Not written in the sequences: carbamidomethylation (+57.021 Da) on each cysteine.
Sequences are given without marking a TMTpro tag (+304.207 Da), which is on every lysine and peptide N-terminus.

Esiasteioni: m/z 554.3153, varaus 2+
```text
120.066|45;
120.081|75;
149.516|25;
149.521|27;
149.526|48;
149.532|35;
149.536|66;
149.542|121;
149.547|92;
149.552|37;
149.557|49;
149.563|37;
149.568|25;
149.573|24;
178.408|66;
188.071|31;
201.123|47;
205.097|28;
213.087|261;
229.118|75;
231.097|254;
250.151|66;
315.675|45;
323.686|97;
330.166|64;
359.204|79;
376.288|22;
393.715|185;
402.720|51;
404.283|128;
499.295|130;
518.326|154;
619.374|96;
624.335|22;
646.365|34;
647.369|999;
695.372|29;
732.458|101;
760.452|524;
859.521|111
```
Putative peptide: VNEIVET
Confidence: almost certain, 99%
Mods: only the fixed ones
Elemental formula: C42[13C]7H83N9[15N]2O17
Calculated monoisotopic mass: 1106.6144 Da
Precursor error: +1.5 ppm
Backbone bonds with an ion: 6 of 6
Taxon: Homo sapiens
Measured neutral mass: 1106.616 Da
Order not shown by the fragments: none
Fragment ions:
  120.066 y1
  404.283 b1
  518.326 b2
  647.369 b3
  760.452 b4
  859.521 b5
  231.097 y2-H2O
  330.166 y3-H2O
  376.288 a1
  619.374 a3
  732.458 a4
  201.123 internal-VE-CO
  229.118 internal-VE

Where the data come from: The sample was prepared from Homo sapiens. Digestion enzyme: trypsin. The spectra come from Orbitrap Fusion Lumos, and fragmentation was by HCD.